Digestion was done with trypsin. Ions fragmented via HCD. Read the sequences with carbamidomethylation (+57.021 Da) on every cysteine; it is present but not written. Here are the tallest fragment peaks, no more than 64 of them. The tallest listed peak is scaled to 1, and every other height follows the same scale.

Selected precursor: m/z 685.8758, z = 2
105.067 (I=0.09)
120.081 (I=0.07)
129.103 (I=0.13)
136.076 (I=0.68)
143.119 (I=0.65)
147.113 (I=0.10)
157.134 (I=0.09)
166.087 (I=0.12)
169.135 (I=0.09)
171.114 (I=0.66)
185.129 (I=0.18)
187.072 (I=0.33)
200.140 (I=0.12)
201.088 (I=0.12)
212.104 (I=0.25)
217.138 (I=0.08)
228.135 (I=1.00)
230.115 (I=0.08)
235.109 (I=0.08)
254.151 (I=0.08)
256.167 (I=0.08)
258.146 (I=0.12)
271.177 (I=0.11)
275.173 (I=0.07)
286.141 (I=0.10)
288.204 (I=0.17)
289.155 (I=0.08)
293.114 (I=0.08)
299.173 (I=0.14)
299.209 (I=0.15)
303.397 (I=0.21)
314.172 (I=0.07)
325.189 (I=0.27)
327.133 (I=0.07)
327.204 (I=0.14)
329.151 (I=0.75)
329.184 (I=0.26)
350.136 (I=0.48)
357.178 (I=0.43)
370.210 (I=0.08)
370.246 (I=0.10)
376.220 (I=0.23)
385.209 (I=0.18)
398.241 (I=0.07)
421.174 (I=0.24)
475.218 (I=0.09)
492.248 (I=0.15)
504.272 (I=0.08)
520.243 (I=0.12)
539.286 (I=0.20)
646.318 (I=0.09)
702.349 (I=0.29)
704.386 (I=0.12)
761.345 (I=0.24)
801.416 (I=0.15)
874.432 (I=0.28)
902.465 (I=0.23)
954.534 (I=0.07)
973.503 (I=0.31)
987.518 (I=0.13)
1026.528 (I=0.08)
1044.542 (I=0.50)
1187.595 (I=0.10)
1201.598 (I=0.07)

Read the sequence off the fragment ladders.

The precursor appears at m/z 685.8758 with charge 2+; its neutral mass is 1369.737 Da.

y ions in order from the C-terminus, measured from water plus a proton (19.018):
y1 147.113: +128.095 = K
y2 275.173: +128.060 = Q
y3 376.220: +101.047 = T
y4 539.286: +163.066 = Y
y5 702.349: +163.063 = Y
y6 801.416: +99.067 = V
y7 902.465: +101.049 = T
y8 973.503: +71.038 = A
y9 1044.542: +71.039 = A
Mass difference, last y ion to MH+: 326.20 = an open gap

From the N-terminus, the b series, with one proton (1.007) as its origin:
b? 228.135: +227.128 = possibly A + R, or L/I + N, or Q + V
b? 327.204: +99.069 = V
b? 398.241: +71.037 = A

Reading, N- to C-terminus: <gap 227.128>VAATVYYTQK (unresolved stretches are given as masses).

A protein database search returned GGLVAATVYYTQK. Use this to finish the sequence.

- GGL: calculated 227.127, observed 227.128
Total: 1369.724 Da calculated, 1369.737 Da from the precursor.

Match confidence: 0.99
Matched peaks: {"b3": 228.14, "imm Y": 136.08, "y9": 1044.54, "y8": 973.50, "y5": 702.35, "y3": 376.22, "y7": 902.47, "y4": 539.29, "y6": 801.42, "a4": 299.21, "b4": 327.20, "y1-H2O": 129.10, "y2-NH3": 258.15, "a3": 200.14, "y1": 147.11, "a5": 370.25, "y9-H2O": 1026.53, "y2": 275.17, "b5": 398.24}